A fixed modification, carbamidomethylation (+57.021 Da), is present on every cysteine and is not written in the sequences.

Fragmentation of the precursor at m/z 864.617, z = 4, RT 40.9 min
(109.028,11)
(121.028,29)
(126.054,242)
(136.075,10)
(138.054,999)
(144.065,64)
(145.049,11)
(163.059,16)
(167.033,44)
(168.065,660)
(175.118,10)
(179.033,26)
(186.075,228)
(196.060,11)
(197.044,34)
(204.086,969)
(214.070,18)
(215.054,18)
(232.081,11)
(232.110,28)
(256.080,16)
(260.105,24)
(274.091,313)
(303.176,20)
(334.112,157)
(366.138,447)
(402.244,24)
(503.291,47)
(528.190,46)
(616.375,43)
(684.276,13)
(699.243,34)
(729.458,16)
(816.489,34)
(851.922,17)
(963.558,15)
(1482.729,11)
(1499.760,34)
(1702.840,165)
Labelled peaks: y1 +R 175.12; y2 +Q 303.18; y3 +V 402.24; y4 +T 503.29; y5 +L 616.38; y6 +I 729.46; y7 +S 816.49; y8 +F 963.56; b2 +CV 260.11; b5 +YNF 684.28; a2 232.11; oxonium HexNAc fragment 138.05; oxonium HexNAc fragment 144.07; oxonium HexNAc-2H2O 168.07; oxonium HexNAc-H2O 186.08; oxonium HexNAc 204.09; oxonium NeuAc-H2O 274.09; oxonium HexHexNAc 366.14; oxonium Hex2HexNAc 528.19; Y1^2 851.92; Y0 1499.76; Y1 1702.84; Y immonium 136.08
First choice: CVYNFSILTVQR, glycosylated (about 1955 Da of glycan, composition uncertain), taking the precursor as the M+1 isotope peak
Probability: 0.90

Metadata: In terms of species, the sample is from Equus caballus. Recorded for this sample: material: pregnant mare serum gonadotropin product; product: company B. Proteins were subjected to digestion with trypsin. MS used: Q Exactive.